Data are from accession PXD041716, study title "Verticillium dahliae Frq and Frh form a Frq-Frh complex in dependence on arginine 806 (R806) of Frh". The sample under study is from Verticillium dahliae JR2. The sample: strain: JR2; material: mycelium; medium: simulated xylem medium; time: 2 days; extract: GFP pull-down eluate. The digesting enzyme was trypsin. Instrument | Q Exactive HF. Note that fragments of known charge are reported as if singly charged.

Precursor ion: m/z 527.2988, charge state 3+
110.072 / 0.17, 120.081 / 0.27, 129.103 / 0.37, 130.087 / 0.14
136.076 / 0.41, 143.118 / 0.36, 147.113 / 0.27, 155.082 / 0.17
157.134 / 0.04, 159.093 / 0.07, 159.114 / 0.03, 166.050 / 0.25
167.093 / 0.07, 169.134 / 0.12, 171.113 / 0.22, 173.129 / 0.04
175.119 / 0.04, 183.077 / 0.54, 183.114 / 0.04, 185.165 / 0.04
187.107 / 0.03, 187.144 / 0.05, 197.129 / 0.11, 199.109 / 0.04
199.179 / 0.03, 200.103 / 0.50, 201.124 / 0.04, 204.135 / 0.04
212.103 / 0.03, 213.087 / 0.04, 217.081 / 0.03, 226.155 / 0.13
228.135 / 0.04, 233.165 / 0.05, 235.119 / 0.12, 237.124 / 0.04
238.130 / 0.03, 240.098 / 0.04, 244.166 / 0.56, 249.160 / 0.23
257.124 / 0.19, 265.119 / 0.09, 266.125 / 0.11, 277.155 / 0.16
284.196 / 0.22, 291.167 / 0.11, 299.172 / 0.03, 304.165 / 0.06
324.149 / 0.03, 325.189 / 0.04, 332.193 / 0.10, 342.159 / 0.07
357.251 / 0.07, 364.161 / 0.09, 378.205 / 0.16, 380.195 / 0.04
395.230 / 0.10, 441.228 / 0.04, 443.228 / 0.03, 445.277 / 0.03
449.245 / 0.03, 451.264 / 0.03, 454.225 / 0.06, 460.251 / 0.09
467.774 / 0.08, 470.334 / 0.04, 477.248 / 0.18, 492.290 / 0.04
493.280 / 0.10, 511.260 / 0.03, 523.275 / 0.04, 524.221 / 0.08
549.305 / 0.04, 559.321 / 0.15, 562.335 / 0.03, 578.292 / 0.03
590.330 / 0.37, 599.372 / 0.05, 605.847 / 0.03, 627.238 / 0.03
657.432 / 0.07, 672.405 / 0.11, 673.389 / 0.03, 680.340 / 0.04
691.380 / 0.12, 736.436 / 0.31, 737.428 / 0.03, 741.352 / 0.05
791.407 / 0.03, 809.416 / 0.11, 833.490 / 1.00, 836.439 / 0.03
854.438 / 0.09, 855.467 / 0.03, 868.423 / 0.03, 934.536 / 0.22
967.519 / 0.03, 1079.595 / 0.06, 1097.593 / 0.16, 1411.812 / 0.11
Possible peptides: {"AQGILYTPHEILPK": "99%"}
Calculated monoisotopic mass: 1578.8770 Da
Error: -1.5 ppm
Matched intensity: 66%
Bond coverage: 12 of 13
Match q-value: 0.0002
Observed mass: 1578.875 Da
Ion assignments: y1 (147.113), y2 (244.166), y3 (357.251), y4 (470.334), y5 (599.372), y6 (736.436), y7 (833.490), y8 (934.536), y8 2+ (467.774), y9 (1097.593), y9 2+ (549.305), y10 2+ (605.847), b2 (200.103), b3 (257.124), y1-H2O (129.103), y1-NH3 (130.087), y2-H2O (226.155), y9-H2O (1079.595), b2-NH3 (183.077), b3-NH3 (240.098), internal GI-CO (143.118), internal GI (171.113), internal TP (199.109), internal PH (235.119), internal YT-CO (237.124), internal LY-CO (249.160), internal YT (265.119), internal LY (277.155), internal GIL (284.196), internal QGI (299.172), internal PHE (364.161), internal LYT (378.205), internal HEI (380.195), internal PHEI (477.248), internal HEIL (493.280), internal PHEIL (590.330), H immonium (110.072), Y immonium (136.076)